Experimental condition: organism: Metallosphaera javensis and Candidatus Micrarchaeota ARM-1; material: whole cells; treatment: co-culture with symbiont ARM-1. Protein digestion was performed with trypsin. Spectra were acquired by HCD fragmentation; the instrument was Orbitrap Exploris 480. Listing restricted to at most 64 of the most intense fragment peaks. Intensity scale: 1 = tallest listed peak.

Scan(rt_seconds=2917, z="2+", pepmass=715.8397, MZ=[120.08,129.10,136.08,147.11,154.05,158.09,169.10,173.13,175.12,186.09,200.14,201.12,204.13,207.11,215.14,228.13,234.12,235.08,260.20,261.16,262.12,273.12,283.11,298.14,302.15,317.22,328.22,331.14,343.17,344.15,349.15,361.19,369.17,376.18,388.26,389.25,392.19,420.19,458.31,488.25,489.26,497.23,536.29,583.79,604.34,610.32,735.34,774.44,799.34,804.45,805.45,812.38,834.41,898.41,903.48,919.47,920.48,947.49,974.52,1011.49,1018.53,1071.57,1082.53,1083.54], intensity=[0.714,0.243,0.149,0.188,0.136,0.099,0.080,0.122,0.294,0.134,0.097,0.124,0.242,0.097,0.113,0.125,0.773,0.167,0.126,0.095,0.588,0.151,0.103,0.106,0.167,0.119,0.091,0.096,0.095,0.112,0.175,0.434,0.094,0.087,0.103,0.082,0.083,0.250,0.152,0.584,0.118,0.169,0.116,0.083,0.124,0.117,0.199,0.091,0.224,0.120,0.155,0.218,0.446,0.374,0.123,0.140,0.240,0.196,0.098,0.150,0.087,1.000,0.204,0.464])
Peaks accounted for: 120.08 immonium F, 834.41 y7-CH4SO, 898.41 y7, 175.12 y1, 420.19 b4, 799.34 y6, 1082.53 y9, 735.34 y6-CH4SO, 947.49 y8-CH4SO, 349.15 b3, 273.12 y2-NH3, 1011.49 y8, 158.09 y1-NH3, 207.11 a2, 331.14 b3-H2O, 1018.53 y9-CH4SO, 392.19 a4
Hits:
1. FSNAIVNTFM[Oxidation]DR (confidence 0.90)
Calculated mass: 1429.6660 Da
Mass error: -0.8 ppm
Neutral mass: 1429.665 Da
Order taken from the database: F1-N3, N7-D11